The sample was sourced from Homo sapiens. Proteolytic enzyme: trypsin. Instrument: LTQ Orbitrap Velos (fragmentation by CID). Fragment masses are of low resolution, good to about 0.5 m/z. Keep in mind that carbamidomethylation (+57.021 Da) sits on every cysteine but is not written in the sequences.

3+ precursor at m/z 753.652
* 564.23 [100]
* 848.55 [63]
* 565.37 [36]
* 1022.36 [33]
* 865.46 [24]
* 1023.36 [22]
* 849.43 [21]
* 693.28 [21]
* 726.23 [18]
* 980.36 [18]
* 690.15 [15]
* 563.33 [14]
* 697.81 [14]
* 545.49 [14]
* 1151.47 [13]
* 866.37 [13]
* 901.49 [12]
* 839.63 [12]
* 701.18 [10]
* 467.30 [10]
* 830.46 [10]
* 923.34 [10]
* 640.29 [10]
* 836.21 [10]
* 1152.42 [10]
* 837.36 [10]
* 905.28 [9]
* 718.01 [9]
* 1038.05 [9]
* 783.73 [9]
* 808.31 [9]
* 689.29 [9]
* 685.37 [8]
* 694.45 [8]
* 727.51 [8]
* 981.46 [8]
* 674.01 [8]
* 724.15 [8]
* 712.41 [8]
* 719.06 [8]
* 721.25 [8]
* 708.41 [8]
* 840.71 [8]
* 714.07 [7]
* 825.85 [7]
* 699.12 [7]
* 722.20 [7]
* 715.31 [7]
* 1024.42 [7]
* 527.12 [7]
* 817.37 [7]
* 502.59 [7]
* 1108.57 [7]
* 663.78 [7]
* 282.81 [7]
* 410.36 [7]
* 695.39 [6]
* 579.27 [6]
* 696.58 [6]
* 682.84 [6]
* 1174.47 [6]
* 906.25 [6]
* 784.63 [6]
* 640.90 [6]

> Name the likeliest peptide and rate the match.
M[+15.9949]R[+10.0083]EDYDSVEQDGDEPGPQR[+10.0083]
Assignment confidence: 0.99

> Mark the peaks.
y5 = 564.23 | b14(2+) = 848.55 | y5+i = 565.37 | b8 = 1022.36 | y8 = 865.46 | b8+i = 1023.36 | y6 = 693.28 | b12(2+) = 726.23 | y9 = 980.36 | b11(2+) = 697.81 | b9 = 1151.47 | y8+i = 866.37 | y4 = 467.30 | b7 = 923.34 | b10(2+) = 640.29 | b6 = 836.21 | b9+i = 1152.42 | b7-18 = 905.28 | b18(2+) = 1038.05 | b13(2+) = 783.73 | y7 = 808.31 | y6+i = 694.45 | y9+i = 981.46 | y13(2+) = 712.41 | b5 = 721.25 | y10 = 1108.57 | y5(2+) = 282.81

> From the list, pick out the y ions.
y4, y5, y6, y7, y8, y9, y10 and y13.

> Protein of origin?
RNA-binding protein 8A (RBM8A, Q9Y5S9), residues 50 to 68.

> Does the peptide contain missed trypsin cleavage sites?
It has none.

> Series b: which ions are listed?
b5, b6, b7, b8, b9, b10, b11, b12, b13, b14 and b18.